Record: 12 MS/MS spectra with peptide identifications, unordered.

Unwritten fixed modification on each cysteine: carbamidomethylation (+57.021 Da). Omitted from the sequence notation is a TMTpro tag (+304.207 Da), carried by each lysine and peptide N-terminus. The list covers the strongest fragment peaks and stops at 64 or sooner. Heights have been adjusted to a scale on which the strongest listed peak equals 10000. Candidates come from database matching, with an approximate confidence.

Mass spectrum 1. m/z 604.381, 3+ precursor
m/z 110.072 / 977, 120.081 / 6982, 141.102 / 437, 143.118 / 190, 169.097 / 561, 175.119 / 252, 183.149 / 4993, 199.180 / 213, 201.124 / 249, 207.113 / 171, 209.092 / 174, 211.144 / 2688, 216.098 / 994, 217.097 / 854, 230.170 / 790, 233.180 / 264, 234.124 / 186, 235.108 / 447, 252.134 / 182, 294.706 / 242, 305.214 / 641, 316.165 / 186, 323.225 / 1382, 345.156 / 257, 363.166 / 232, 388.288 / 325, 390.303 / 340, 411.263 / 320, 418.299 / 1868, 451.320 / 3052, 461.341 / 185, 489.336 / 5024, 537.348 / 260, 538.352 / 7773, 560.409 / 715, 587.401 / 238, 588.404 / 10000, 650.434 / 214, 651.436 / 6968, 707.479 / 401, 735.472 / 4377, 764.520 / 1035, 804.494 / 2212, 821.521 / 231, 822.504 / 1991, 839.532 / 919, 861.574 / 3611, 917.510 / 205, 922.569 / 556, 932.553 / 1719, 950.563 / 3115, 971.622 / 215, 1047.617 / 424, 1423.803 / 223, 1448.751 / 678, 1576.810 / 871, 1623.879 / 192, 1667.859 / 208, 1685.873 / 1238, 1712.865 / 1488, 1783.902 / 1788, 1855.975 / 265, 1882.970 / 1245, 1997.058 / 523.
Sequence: LAVFSQPIISK
Certainty: secure
Calculated monoisotopic mass: 1810.1214 Da
From protein: Ryanodine receptor 2 (RYR2, A0A9F5IKN2)
Identified fragments: 588.404 is b3; 538.352 is y2; 120.081 is immonium F; 651.436 is y3; 489.336 is b2; 183.149 is int PI-CO; 735.472 is b4; 861.574 is y5; 950.563 is b6; 451.320 is y1; 211.144 is int PI; 804.494 is b5-H2O; 822.504 is b5; 418.299 is b1; 932.553 is b6-H2O; 764.520 is y4; 216.098 is int SQ; 217.097 is int FS-H2O; 560.409 is a3; 305.214 is tag ion; 922.569 is a6; 235.108 is int FS; 1047.617 is b7; 707.479 is a4; 390.303 is a1; 411.263 is int PIIS; 345.156 is int FSQ-H2O; 201.124 is int IS; 363.166 is int FSQ; 971.622 is y6-H2O; 461.341 is a2; 207.113 is int FS-CO

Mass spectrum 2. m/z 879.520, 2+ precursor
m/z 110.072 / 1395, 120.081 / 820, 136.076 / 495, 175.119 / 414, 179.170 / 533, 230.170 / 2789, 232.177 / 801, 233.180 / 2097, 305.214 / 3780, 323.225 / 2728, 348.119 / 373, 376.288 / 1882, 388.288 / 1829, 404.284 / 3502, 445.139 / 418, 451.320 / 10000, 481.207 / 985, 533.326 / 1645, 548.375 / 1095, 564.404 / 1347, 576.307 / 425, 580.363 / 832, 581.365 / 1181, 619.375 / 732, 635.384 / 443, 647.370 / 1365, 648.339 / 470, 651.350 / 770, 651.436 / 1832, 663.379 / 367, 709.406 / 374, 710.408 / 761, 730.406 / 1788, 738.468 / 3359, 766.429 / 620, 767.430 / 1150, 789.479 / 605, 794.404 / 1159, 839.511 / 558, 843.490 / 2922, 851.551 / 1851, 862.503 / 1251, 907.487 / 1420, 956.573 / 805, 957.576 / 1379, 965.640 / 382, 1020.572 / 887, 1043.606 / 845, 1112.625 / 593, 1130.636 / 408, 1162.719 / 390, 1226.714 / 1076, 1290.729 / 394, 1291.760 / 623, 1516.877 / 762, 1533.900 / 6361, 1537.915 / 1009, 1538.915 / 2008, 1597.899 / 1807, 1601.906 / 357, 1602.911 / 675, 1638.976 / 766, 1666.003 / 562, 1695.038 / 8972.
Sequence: VENM(ox)IISSIK
Certainty: secure
Calculated monoisotopic mass: 1757.0254 Da
From protein: Inositol-1-monophosphatase (IMPA1, A0A9F3VZI4)
Identified fragments: 451.320 is y1; 305.214 is tag ion; 404.284 is b1; 738.468 is y4; 843.490 is b5-CH4SO; 376.288 is a1; 851.551 is y5; 651.436 is y3; 730.406 is b4-CH4SO; 533.326 is b2; 907.487 is b5; 647.370 is b3; 564.404 is y2; 794.404 is b4; 1020.572 is b6; 1043.606 is b7-CH4SO; 956.573 is b6-CH4SO; 619.375 is a3; 1130.636 is b8-CH4SO

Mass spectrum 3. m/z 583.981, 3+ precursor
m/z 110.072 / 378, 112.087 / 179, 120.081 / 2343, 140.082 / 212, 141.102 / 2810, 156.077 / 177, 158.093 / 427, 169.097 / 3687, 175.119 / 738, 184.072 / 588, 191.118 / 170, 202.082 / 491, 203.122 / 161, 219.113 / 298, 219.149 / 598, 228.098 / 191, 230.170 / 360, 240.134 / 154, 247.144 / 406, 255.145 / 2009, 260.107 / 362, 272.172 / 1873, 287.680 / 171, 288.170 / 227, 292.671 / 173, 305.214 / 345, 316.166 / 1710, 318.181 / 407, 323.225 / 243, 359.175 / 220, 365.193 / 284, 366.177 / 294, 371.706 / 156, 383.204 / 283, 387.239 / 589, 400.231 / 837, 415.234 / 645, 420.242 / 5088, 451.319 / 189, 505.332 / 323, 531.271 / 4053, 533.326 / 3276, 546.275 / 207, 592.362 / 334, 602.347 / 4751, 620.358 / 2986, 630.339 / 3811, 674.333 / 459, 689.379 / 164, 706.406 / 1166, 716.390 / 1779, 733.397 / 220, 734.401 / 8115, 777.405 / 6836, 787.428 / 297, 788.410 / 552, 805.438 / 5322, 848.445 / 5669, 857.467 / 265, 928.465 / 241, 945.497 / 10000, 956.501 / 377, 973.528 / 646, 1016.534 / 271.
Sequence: DLSNAPAFVMQPR
Certainty: secure
Calculated monoisotopic mass: 1748.9204 Da
From protein: Titin (TTN, A0A9F5I8Y1)
Identified fragments: 945.497 is y8; 734.401 is b4; 777.405 is y6; 848.445 is y7; 805.438 is b5; 420.242 is b1; 602.347 is b3-H2O; 531.271 is y4; 630.339 is y5; 169.097 is int AP; 533.326 is b2; 620.358 is b3; 141.102 is int AP-CO; 120.081 is immonium F; 255.145 is y2-NH3; 272.172 is y2; 716.390 is b4-H2O; 316.166 is int PAF; 706.406 is a4; 400.231 is y3; 175.119 is y1; 973.528 is b7; 415.234 is int PAFV; 219.149 is int FV-CO; 184.072 is int SN-H2O; 788.410 is b5-NH3; 202.082 is int SN; 674.333 is int PAFVMQ; 158.093 is y1-NH3; 318.181 is int AFV; 247.144 is int FV; 956.501 is b7-NH3; 260.107 is int MQ; 305.214 is tag ion; 592.362 is a3; 505.332 is a2; 219.113 is int AF; 787.428 is b5-H2O; 383.204 is y3-NH3; 1016.534 is y9; 928.465 is y8-NH3; 359.175 is int VMQ; 546.275 is int PAFVM; 112.087 is immonium R-NH3; 191.118 is int AF-CO; 240.134 is int APA

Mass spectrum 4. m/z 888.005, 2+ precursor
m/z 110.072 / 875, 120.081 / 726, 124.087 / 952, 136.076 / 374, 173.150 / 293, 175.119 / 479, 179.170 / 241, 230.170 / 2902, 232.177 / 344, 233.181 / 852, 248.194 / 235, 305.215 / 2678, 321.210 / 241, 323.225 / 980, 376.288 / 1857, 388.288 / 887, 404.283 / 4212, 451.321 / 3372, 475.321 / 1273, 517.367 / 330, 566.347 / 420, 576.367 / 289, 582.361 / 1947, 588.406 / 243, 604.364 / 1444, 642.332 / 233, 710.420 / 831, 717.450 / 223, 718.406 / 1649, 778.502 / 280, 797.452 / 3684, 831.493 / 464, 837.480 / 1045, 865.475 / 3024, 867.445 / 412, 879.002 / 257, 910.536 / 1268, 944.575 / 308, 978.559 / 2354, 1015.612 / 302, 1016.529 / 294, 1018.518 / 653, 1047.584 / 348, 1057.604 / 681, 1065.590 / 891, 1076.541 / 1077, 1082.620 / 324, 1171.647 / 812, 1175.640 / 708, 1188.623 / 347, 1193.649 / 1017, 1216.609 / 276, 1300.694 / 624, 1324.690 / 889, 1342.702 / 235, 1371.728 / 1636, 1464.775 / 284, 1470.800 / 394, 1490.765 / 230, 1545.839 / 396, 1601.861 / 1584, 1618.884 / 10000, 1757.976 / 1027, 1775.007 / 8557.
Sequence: VAENFISQMK
Certainty: secure
Calculated monoisotopic mass: 1773.9944 Da
From protein: Macrophage-capping protein (CAPG, A0A9F2QVP3)
Identified fragments: 1775.007 is p; 404.283 is b1; 797.452 is y4; 451.321 is y1; 865.475 is b5; 305.215 is tag ion; 978.559 is b6; 582.361 is y2; 376.288 is a1; 718.406 is b4; 1371.728 is y9; 604.364 is b3; 475.321 is b2; 910.536 is y5; 837.480 is a5; 1193.649 is b8; 1065.590 is b7; 1324.690 is b9; 710.420 is y3; 1171.647 is y7; 120.081 is immonium F; 1175.640 is b8-H2O; 1057.604 is y6; 1300.694 is y8; 1047.584 is b7-H2O; 576.367 is a3; 879.002 is p-H2O²⁺; 642.332 is y8-NH3²⁺

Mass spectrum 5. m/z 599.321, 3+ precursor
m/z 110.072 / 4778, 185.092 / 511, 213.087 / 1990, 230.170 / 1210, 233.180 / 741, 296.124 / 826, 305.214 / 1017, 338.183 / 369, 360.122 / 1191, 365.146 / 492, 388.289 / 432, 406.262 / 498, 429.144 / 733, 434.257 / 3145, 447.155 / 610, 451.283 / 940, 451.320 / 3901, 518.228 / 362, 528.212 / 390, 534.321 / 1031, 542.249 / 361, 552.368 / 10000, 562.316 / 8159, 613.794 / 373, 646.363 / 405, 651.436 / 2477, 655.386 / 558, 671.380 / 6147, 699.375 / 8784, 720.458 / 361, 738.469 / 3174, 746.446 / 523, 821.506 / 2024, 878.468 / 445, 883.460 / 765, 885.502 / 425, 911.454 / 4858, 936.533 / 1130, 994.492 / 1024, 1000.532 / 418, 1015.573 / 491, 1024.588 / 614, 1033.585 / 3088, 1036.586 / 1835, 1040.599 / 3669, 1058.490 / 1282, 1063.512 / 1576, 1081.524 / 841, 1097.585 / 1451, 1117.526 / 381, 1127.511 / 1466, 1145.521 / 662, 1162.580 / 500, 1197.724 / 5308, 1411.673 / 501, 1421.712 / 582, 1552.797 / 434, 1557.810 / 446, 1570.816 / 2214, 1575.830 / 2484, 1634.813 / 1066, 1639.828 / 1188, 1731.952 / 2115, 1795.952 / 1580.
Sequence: EQHPDM(ox)SVTK
Certainty: secure
Calculated monoisotopic mass: 1794.9431 Da
Identified fragments: 552.368 is y2; 699.375 is b3; 562.316 is b2; 671.380 is a3; 911.454 is b5; 110.072 is immonium H; 451.320 is y1; 738.469 is y4; 434.257 is b1; 1033.585 is y7-CH4SO; 651.436 is y3; 821.506 is y5-CH4SO; 213.087 is int PD; 1795.952 is p; 1127.511 is b7-H2O; 1097.585 is y7; 1058.490 is b6; 360.122 is int PDM(ox); 936.533 is y6-CH4SO; 534.321 is a2; 994.492 is b6-CH4SO; 305.214 is tag ion; 1081.524 is b7-CH4SO; 883.460 is a5; 1145.521 is b7; 447.155 is int PDM(ox)S; 185.092 is int PD-CO; 406.262 is a1; 885.502 is y5; 1000.532 is y6; 1117.526 is a7; 613.794 is b8-H2O²⁺; 720.458 is y4-H2O

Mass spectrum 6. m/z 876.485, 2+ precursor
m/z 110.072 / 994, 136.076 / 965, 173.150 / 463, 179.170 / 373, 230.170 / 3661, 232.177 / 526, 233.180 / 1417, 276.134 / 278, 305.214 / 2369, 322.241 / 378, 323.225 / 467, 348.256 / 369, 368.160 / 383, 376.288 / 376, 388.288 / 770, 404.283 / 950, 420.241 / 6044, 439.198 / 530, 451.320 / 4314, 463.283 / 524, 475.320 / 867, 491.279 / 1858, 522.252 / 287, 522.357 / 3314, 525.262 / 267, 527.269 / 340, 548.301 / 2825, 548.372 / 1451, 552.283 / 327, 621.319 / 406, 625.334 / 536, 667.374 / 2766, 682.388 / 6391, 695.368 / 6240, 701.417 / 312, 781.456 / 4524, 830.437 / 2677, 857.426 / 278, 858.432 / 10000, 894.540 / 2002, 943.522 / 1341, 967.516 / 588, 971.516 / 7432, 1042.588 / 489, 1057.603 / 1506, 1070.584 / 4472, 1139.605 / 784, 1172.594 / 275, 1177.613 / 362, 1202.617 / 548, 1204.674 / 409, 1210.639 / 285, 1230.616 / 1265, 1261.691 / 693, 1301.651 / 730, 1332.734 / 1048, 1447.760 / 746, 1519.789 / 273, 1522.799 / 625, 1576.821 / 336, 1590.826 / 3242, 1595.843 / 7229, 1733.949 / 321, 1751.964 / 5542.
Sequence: DAGFYIVCAK
Certainty: secure
Calculated monoisotopic mass: 1750.9573 Da
From protein: Titin (TTN, A0A9F5I8Y1)
Identified fragments: 858.432 is b5; 971.516 is b6; 682.388 is y3; 695.368 is b4; 420.241 is b1; 1751.964 is p; 781.456 is y4; 1070.584 is b7; 451.320 is y1; 522.357 is y2; 548.301 is b3; 667.374 is a4; 830.437 is a5; 305.214 is tag ion; 894.540 is y5; 491.279 is b2; 1057.603 is y6; 943.522 is a6; 1230.616 is b8; 1332.734 is y9; 136.076 is immonium Y; 1301.651 is b9; 1261.691 is y8; 1202.617 is a8; 439.198 is int AGFY; 463.283 is a2; 1042.588 is a7; 1204.674 is y7; 368.160 is int GFY; 276.134 is int AGF

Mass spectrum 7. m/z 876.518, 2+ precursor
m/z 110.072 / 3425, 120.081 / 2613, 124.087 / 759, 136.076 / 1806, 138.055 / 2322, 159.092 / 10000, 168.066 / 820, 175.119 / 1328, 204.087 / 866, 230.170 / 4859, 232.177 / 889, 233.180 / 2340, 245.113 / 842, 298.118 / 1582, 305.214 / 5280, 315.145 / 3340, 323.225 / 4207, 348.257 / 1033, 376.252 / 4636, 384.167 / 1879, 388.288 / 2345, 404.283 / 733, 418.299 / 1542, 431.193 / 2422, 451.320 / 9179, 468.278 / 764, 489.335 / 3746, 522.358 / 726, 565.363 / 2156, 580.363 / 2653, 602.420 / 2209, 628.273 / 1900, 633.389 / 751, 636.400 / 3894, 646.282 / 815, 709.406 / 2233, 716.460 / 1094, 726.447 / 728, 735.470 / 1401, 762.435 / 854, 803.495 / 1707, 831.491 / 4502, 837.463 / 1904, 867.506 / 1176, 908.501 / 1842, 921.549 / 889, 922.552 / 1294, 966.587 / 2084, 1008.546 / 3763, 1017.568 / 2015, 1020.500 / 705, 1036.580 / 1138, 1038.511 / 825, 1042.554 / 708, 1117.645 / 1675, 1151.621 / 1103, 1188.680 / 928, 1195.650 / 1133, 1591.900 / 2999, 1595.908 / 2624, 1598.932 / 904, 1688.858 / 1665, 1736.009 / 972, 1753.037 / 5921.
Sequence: AIINDWVANK
Certainty: secure
Calculated monoisotopic mass: 1751.0227 Da
From protein: Antithrombin-III (SERPINC1, A0A9F2KUX5)
Identified fragments: 159.092 is immonium W; 451.320 is y1; 305.214 is tag ion; 376.252 is b1; 831.491 is b5; 636.400 is y3; 489.335 is b2; 602.420 is b3; 565.363 is y2; 1017.568 is b6; 803.495 is a5; 735.470 is y4; 867.506 is p-H2O²⁺; 1036.580 is y6; 716.460 is b4; 348.257 is a1; 921.549 is y5

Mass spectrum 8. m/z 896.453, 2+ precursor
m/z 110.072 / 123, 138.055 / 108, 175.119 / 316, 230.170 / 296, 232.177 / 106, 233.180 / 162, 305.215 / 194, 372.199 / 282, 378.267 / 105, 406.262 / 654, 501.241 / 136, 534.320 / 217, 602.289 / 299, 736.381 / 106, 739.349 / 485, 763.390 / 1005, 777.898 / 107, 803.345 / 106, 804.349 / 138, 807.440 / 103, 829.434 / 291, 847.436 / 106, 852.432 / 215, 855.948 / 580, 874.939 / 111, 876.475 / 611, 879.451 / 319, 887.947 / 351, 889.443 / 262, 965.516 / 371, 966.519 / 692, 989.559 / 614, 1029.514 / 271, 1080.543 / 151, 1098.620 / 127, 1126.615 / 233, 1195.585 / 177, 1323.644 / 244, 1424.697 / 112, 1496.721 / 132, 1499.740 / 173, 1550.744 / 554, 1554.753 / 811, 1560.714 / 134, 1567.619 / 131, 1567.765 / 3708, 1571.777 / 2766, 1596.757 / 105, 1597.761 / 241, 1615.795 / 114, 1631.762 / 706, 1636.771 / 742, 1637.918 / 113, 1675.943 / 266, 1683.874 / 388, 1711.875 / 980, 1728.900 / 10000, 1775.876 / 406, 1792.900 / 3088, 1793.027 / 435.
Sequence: TQNDLIHTENM(ox)R
Certainty: probable
Calculated monoisotopic mass: 1790.8906 Da
From protein: Ezrin isoform X1 (EZR, A0A9F3QSZ1)
Identified fragments: 763.390 is b4; 406.262 is b1; 989.559 is b6; 876.475 is b5; 739.349 is y6-CH4SO; 965.516 is y8-CH4SO; 887.947 is p-NH3²⁺; 175.119 is y1; 602.289 is y5-CH4SO; 372.199 is y3-CH4SO; 1029.514 is y8; 1126.615 is b7; 534.320 is b2; 852.432 is y7-CH4SO; 305.215 is tag ion; 1080.543 is y9-CH4SO; 501.241 is y4-CH4SO; 1098.620 is a7; 110.072 is immonium H; 803.345 is y6; 378.267 is a1

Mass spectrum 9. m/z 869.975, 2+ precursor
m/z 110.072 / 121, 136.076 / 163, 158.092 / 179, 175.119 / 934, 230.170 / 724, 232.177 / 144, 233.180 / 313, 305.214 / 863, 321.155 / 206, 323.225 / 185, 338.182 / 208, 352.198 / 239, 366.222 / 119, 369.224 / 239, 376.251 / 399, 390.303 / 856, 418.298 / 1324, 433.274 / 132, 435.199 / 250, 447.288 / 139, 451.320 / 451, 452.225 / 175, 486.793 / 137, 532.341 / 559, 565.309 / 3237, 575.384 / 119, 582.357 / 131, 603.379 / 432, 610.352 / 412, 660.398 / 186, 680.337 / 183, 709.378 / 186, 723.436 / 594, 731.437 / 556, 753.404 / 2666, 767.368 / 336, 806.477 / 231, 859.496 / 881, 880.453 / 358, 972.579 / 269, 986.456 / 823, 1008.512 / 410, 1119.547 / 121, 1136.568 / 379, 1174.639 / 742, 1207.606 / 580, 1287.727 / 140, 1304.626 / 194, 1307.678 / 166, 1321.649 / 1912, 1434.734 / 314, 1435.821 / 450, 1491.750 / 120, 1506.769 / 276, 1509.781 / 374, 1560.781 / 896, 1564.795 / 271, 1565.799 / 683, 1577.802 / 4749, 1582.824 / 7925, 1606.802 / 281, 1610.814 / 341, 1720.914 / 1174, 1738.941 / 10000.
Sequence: INAQQLSDLNYR
Certainty: secure
Calculated monoisotopic mass: 1737.9334 Da
From protein: Nebulin-related-anchoring protein-like (LOC103055167, A0A9F2RCD1)
Identified fragments: 1738.941 is p; 565.309 is y4; 1321.649 is y11; 418.298 is b1; 175.119 is y1; 859.496 is b5; 305.214 is tag ion; 390.303 is a1; 1174.639 is b8; 1207.606 is y10; 532.341 is b2; 731.437 is b4; 603.379 is b3; 1008.512 is y8; 1136.568 is y9; 880.453 is y7; 767.368 is y6; 972.579 is b6; 435.199 is y3-NH3; 338.182 is y2; 321.155 is y2-NH3; 1304.626 is y11-NH3; 680.337 is y5; 158.092 is y1-NH3; 452.225 is y3; 136.076 is immonium Y; 1287.727 is b9; 1119.547 is y9-NH3; 575.384 is a3

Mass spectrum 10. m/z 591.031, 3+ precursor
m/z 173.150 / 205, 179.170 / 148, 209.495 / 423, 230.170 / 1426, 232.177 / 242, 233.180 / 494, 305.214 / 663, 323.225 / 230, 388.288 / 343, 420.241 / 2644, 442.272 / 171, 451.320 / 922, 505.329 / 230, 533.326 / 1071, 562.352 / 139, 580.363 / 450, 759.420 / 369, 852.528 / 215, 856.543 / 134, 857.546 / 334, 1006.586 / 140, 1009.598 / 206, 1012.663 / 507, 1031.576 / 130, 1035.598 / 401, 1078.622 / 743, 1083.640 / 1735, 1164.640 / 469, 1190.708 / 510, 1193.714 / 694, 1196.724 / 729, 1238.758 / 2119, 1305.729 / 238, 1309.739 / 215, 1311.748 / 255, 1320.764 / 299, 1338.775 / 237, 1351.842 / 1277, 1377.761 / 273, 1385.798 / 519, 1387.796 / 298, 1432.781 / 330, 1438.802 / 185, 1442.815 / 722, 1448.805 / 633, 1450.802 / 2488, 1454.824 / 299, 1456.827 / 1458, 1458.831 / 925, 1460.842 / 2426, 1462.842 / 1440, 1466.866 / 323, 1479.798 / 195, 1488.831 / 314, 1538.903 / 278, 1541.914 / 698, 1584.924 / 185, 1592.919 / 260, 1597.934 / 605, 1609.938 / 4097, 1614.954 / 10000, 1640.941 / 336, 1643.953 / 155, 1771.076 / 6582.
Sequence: DLPEKEK
Certainty: secure
Calculated monoisotopic mass: 1770.0709 Da
From protein: Dystrophin-like (LOC103067867, A0A9F2R3D7)
Identified fragments: 1771.076 is p; 420.241 is b1; 1238.758 is y5; 1351.842 is y6; 533.326 is b2; 451.320 is y1; 305.214 is tag ion; 1012.663 is y3; 580.363 is y2; 759.420 is b4; 1320.764 is b6; 505.329 is a2; 562.352 is y2-H2O

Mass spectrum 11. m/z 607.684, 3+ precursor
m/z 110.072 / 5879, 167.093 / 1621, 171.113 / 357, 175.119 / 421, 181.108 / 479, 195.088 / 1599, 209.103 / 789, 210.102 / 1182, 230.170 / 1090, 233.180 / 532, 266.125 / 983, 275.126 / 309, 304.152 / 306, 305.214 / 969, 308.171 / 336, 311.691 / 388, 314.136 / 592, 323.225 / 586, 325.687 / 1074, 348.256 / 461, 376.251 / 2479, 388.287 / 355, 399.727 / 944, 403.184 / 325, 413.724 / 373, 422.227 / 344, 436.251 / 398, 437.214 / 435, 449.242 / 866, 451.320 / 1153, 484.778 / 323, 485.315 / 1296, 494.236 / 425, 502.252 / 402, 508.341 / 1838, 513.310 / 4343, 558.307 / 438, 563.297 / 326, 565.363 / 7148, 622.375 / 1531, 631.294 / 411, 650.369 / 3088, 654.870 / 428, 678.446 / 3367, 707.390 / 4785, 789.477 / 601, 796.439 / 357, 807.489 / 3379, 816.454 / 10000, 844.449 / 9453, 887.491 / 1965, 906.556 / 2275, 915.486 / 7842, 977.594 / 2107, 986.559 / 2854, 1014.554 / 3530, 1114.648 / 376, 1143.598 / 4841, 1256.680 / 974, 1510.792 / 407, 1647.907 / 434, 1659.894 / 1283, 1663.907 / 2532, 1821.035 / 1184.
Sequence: AHHGHAVEIGGK
Certainty: secure
Calculated monoisotopic mass: 1820.0302 Da
From protein: E3 ubiquitin-protein ligase (DTX3L, A0A9F2RCH3)
Identified fragments: 816.454 is a5; 844.449 is b5; 915.486 is b6; 565.363 is y3; 110.072 is immonium H; 1143.598 is b8; 707.390 is b4; 513.310 is b2; 1014.554 is b7; 807.489 is y5; 678.446 is y4; 650.369 is b3; 986.559 is a7; 376.251 is b1; 906.556 is y6; 977.594 is y7; 887.491 is a6; 508.341 is y2; 167.093 is int HG-CO; 195.088 is int HG; 622.375 is a3; 485.315 is a2; 1821.035 is p; 451.320 is y1; 325.687 is b3²⁺; 266.125 is int GHA; 1256.680 is b9; 305.214 is tag ion; 449.242 is b6-H2O²⁺; 209.103 is int HA; 789.477 is y5-H2O; 181.108 is int HA-CO; 348.256 is a1; 437.214 is int HAVE; 654.870 is y10²⁺; 1114.648 is y8; 413.724 is b5-H2O²⁺; 171.113 is int AV; 308.171 is int HAV; 563.297 is b8-H2O²⁺; 403.184 is int HGHA; 275.126 is int HH

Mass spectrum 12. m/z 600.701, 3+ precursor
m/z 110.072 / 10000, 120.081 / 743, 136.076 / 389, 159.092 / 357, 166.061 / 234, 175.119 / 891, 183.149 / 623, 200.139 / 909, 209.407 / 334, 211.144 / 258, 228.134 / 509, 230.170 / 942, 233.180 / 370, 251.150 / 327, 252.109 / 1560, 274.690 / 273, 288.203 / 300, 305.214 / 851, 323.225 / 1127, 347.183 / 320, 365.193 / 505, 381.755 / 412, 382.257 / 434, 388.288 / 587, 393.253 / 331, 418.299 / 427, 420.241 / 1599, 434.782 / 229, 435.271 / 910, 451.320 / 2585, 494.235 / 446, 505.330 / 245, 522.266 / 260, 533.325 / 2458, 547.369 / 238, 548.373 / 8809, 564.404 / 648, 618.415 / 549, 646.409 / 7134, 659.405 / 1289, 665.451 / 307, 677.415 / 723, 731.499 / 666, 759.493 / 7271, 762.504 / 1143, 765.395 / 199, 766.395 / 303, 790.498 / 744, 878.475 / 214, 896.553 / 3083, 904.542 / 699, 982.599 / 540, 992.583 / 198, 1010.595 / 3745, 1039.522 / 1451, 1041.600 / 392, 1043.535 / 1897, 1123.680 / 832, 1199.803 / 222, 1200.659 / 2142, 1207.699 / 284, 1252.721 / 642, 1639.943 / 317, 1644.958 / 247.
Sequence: DLLIHNLEPK
Certainty: secure
Calculated monoisotopic mass: 1799.0802 Da
From protein: Obscurin-like (LOC103050996, A0A9F5N7B2)
Identified fragments: 110.072 is immonium H; 548.373 is y2; 759.493 is b4; 646.409 is b3; 1010.595 is b6; 896.553 is b5; 451.320 is y1; 533.325 is b2; 420.241 is b1; 252.109 is int HN; 659.405 is y3-H2O; 200.139 is int NL-CO; 305.214 is tag ion; 1123.680 is b7; 790.498 is y4; 677.415 is y3; 904.542 is y5; 731.499 is a4; 1252.721 is b8; 618.415 is a3; 982.599 is a6; 228.134 is int NL; 365.193 is int IHN; 494.235 is int HNLE; 1041.600 is y6; 251.150 is int IH; 274.690 is y2²⁺; 505.330 is a2; 992.583 is b6-H2O

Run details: Sample from Python bivittatus. Digest: trypsin. MS used: Q Exactive HF-X. These are deconvoluted peaks, so an ion of higher charge, the precursor included, can appear at its 1+ m/z.